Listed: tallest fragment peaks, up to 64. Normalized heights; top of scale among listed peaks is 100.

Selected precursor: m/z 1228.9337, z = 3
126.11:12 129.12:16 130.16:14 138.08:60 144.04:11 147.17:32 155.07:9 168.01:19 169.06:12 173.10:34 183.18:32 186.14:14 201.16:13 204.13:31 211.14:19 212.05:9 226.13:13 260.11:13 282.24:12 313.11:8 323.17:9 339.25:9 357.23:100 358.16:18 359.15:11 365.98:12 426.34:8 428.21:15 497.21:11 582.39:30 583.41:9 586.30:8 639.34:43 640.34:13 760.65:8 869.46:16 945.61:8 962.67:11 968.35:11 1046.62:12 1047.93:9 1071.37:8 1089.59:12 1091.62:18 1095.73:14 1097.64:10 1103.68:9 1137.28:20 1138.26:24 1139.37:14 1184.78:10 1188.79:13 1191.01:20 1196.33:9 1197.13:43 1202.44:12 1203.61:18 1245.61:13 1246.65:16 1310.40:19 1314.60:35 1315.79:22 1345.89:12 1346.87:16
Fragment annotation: y1 at 147.17, y2 at 260.11, y3 at 357.23, y4 at 428.21, y6 at 582.39, y7 at 639.34, y9 at 869.46, y23²⁺ at 1137.28, b2 at 201.16, b7 at 586.30, b12 at 1089.59, b13 at 1245.61, b22²⁺ at 1095.73, y1-H2O at 129.12, y3-H2O at 339.25, b2-H2O at 183.18, b6-H2O at 497.21, b12-H2O at 1071.37, b14-H3PO4 at 1314.60, b22-H3PO4²⁺ at 1046.62, b27-H3PO4²⁺ at 1310.40, a2 at 173.10, prec-H3PO4³⁺ at 1196.33, y3 isotope at 358.16, y6 isotope at 583.41, y7 isotope at 640.34, b14-H3PO4 isotope at 1315.79
Candidate: SLDGAAAAESTDRS(+79.97)PRPTSAPAIAQSQVTEGPGAPIK
Match probability: 0.60
Close rivals: SLDGAAAAESTDRSPRPTS(+79.97)APAIAQSQVTEGPGAPIK 0.10; SLDGAAAAESTDRSPRPT(+79.97)SAPAIAQSQVTEGPGAPIK 0.05
Same sequence; the site is what is uncertain.
Observed mass: 3683.779 Da

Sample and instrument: Organism(s): Mus musculus. Mass spectrometer used: Orbitrap Fusion Lumos. The fragment scans are low resolution (about ±0.5 m/z).